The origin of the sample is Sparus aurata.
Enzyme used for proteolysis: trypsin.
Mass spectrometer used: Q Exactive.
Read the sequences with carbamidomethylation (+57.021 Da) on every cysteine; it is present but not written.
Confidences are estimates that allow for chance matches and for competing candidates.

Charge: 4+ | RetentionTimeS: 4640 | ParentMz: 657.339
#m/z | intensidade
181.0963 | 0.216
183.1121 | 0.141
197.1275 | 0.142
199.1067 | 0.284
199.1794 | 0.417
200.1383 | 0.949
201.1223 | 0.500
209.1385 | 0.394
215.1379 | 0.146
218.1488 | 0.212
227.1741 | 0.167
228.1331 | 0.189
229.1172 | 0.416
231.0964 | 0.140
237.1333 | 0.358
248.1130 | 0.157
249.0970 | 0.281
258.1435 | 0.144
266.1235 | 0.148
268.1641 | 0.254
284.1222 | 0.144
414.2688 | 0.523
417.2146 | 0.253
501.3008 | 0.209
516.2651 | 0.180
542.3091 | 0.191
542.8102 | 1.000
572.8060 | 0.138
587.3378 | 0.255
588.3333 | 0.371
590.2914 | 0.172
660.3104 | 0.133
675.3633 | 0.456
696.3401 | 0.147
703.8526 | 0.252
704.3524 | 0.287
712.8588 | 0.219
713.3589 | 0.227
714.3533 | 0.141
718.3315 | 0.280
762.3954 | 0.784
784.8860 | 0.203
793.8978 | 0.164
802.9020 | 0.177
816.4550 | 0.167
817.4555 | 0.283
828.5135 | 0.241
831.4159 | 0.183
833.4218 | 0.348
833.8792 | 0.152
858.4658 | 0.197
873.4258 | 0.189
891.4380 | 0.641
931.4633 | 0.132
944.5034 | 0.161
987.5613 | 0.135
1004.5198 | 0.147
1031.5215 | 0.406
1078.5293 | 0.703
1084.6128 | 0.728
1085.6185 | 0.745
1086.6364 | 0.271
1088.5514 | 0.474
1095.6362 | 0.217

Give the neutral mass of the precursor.
Applying (m/z − 1.00728) × 4 yields 2625.327 Da.

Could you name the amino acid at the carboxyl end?
That is lysine (K).

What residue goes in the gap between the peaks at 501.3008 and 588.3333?
A residue mass of 87.0320, that of serine (S), matches the observed gap of 87.0325.

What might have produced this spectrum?
#1 QHTVTFKPDAAVEPTIESSSSPVAK - 99%

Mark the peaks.
200.1383 (y2-H2O), 201.1223 (y2-NH3), 218.1488 (y2), 248.1130 (b2-H2O), 249.0970 (b2-NH3), 266.1235 (b2), 268.1641 (internal-PVA), 284.1222 (internal-PDA), 414.2688 (y4), 501.3008 (y5), 588.3333 (y6), 590.2914 (b11-NH3++), 675.3633 (y7), 696.3401 (b6-H2O), 703.8526 (b13-H2O++), 704.3524 (b13-NH3++), 712.8588 (b13++), 713.3589 (b13++ iso1), 714.3533 (b6), 762.3954 (y8), 802.9020 (b15-H2O++), 833.4218 (y24+++), 873.4258 (y9-H2O), 891.4380 (y9), 1004.5198 (y10), 1088.5514 (y11-NH3)

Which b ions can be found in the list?
b2, b6 and b13.

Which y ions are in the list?
y2, y4, y5, y6, y7, y8, y9, y10 and y24.